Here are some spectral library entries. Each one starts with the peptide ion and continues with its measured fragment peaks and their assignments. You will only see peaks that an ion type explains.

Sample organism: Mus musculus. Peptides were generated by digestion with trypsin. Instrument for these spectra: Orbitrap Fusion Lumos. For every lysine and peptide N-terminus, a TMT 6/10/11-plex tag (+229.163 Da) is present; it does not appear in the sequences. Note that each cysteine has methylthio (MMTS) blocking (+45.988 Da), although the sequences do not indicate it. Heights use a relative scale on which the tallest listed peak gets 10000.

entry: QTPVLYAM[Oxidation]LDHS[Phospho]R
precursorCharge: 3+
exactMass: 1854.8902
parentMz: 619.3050
m/z (Th) | norm. int. | ion
--- | --- | ---
110.071 | 494 | H immonium
136.076 | 5410 | Y immonium
175.119 | 585 | y1
191.103 | 287 | y3-H3PO4^2
230.170 | 1528 | tag ion
244.140 | 456 | y2-H3PO4
358.229 | 1298 | b1
378.676 | 496 | y6-H3PO4^2
381.199 | 4292 | y3-H3PO4
414.195 | 856 | y7-H3PO4^2
431.281 | 328 | a2
441.266 | 1029 | b2-H2O
442.250 | 1311 | b2-NH3
459.276 | 5542 | b2
495.726 | 701 | y8-H3PO4^2
496.227 | 1642 | y4-H3PO4
586.644 | 315 | parent-H3PO4^3
609.310 | 2213 | y5-H3PO4
627.403 | 2018 | a4
655.398 | 10000 | b4
707.287 | 313 | y5
740.487 | 1025 | a5
756.346 | 1427 | y6-H3PO4
768.481 | 7949 | b5
790.323 | 287 | y6-CH4SO
827.382 | 1478 | y7-H3PO4
931.545 | 1208 | b6
990.446 | 1398 | y8-H3PO4
1002.581 | 696 | b7
1103.529 | 420 | y9-H3PO4
Probability correct: 99%